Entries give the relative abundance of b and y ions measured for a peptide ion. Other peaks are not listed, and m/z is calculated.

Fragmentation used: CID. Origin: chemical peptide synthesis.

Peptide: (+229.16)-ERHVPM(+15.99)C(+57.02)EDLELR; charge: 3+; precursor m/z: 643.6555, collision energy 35
821.38 ... 100 b11^2+
288.20 ... 53 y2
530.33 ... 41 y4
700.32 ... 35 b9^2+
589.76 ... 29 y9^2+
751.44 ... 12 b4
877.92 ... 12 b12^2+
376.22 ... 6 b4^2+
756.86 ... 6 b10^2+

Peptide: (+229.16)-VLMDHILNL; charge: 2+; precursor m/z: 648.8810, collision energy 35
583.33 ... 100 b8^2+
469.77 ... 74 b6^2+
526.31 ... 65 b7^2+
413.23 ... 57 b5^2+
938.53 ... 28 b6
825.45 ... 24 b5
688.39 ... 16 b4
1051.62 ... 7 b7
359.23 ... 4 y3
246.14 ... 3 y2
609.37 ... 3 y5
472.31 ... 2 y4
573.36 ... 2 b3
724.40 ... 1 y6
968.52 ... 1 y8

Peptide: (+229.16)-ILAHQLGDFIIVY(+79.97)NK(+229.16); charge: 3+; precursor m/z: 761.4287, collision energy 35
669.39 ... 100 b10^2+
612.85 ... 64 b9^2+
733.35 ... 60 y3
945.50 ... 54 y5
725.93 ... 52 b11^2+
832.42 ... 33 y4
539.32 ... 31 b8^2+
376.28 ... 25 y1
745.90 ... 25 y10^2+
490.32 ... 15 y2
775.47 ... 14 b12^2+
954.01 ... 12 b14^2+
473.25 ... 10 y5^2+
453.29 ... 9 b6^2+
396.75 ... 8 b5^2+
664.43 ... 8 b4
1058.58 ... 8 y6
896.98 ... 7 b13^2+
660.84 ... 6 y8^2+
689.35 ... 6 y9^2+
1337.78 ... 5 b10
529.80 ... 4 y6^2+
792.49 ... 4 b5
1077.63 ... 4 b8
1205.65 ... 4 y7
343.25 ... 3 b1
456.34 ... 3 b2
603.33 ... 3 y7^2+
809.93 ... 3 y11^2+
905.58 ... 3 b6
416.71 ... 2 y4^2+
481.80 ... 2 b7^2+
527.38 ... 2 b3
878.46 ... 2 y12^2+
913.97 ... 2 y13^2+
970.52 ... 2 y14^2+
1224.69 ... 2 b9
367.18 ... 1 y3^2+
962.60 ... 1 b7
1320.68 ... 1 y8
1377.70 ... 1 y9
1450.86 ... 1 b11